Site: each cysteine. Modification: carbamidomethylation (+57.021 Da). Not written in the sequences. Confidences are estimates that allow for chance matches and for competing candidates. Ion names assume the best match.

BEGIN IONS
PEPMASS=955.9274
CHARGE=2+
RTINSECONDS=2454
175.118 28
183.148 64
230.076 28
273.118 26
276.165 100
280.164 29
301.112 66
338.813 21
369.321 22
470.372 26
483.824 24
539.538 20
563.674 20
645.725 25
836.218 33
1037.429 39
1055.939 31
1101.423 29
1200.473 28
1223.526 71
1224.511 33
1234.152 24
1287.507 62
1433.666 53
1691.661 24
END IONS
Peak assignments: 175.118 = y1; 276.165 = y2; 1101.423 = y9; 1287.507 = y11; 1037.429 = y9-CH4SO; 1223.526 = y11-CH4SO; 1433.666 = y13-CH4SO; 230.076 = int GGD; 301.112 = int GGDA
Hits: {"IGGDAPISVQSM(+15.99)CSTDTR": "60%", "another sequence or form": "40%"}
Observed mass: 1909.840 Da

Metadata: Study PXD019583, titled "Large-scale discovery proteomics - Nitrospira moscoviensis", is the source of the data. Material from Nitrospira moscoviensis was analysed. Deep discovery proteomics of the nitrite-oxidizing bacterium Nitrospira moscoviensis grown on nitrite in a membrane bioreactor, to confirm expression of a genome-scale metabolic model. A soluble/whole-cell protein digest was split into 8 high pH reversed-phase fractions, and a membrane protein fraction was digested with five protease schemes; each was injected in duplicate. Experimental condition: run type: fraction series; strain: M-1; genome: NZ_CP011801.1; material: cells; medium: NOB mineral salts medium with nitrite; setting: membrane bioreactor, steady state; extract: soluble protein fraction, high pH reversed-phase fractionated; fraction: high pH fraction 4. The proteins had been digested by trypsin. Instrument for these spectra: Q Exactive.